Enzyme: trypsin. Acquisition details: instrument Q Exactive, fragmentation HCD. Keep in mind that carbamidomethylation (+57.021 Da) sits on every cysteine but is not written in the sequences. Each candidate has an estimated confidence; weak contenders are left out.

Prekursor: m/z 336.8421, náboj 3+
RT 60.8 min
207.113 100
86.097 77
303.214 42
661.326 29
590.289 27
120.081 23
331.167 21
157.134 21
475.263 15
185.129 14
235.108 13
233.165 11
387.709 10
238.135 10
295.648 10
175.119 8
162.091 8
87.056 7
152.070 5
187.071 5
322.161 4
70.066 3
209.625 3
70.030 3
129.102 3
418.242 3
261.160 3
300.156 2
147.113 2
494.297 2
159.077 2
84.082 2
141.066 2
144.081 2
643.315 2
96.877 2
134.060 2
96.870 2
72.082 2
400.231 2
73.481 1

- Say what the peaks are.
  y1 +R at 175.119; y2 +K at 303.214; y3 +N(deam) at 418.242; y3(2+) at 209.625; y4 +G at 475.263; y4(2+) at 238.135; y5 +D at 590.289; y5(2+) at 295.648; y6 +A at 661.326; y6(2+) at 331.167; y7(2+) +I at 387.709; b2 +SF at 235.108; y3-H2O at 400.231; y6-H2O at 643.315; y6-H2O(2+) at 322.161; a2 at 207.113; internal IA-CO at 157.134; internal AD-CO at 159.077; internal IA at 185.129; internal AD at 187.071; internal FI-CO at 233.165; internal FI at 261.160; internal IAD at 300.156; immonium K-NH3 at 84.082; immonium L/I at 86.097; immonium F at 120.081

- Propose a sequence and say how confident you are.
  SFIADGN(deam)KR, probability 99%

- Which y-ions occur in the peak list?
  y1, y2, y3, y4, y5, y6 and y7.

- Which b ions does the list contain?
  b2.

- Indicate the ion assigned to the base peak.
  Peak at m/z 207.113, assigned a2: the first 2 residues (SF), charge 1+, minus CO.